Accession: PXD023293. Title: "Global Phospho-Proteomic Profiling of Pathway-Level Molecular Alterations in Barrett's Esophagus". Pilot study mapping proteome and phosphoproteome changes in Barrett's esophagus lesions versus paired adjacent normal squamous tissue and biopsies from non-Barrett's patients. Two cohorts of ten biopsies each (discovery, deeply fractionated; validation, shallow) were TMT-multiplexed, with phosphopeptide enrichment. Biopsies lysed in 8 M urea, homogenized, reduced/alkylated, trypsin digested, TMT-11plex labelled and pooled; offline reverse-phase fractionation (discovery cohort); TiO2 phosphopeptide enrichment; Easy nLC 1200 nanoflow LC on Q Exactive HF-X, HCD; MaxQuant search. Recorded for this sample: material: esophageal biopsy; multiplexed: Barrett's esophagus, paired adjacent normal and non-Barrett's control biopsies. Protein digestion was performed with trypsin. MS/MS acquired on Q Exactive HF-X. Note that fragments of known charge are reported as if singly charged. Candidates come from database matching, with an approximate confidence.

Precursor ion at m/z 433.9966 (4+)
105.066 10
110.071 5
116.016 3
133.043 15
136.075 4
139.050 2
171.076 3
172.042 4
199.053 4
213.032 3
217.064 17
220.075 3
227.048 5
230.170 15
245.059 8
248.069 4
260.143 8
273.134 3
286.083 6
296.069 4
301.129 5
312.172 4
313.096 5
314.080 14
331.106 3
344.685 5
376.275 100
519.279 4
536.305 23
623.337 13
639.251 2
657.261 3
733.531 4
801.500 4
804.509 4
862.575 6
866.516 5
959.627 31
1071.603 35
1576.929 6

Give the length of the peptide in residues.
11 residues in total.

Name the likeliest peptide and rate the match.
HYEGSTVPEK[TMT6plex]K[TMT6plex] 99%

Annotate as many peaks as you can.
[(110.071, "imm H"), (136.075, "imm Y"), (230.170, "cleaved tag"), (273.134, "a2"), (301.129, "b2"), (376.275, "y1"), (657.261, "b6-H2O"), (733.531, "y2"), (862.575, "y3"), (959.627, "y4")]

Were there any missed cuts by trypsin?
1, C-terminal to K10.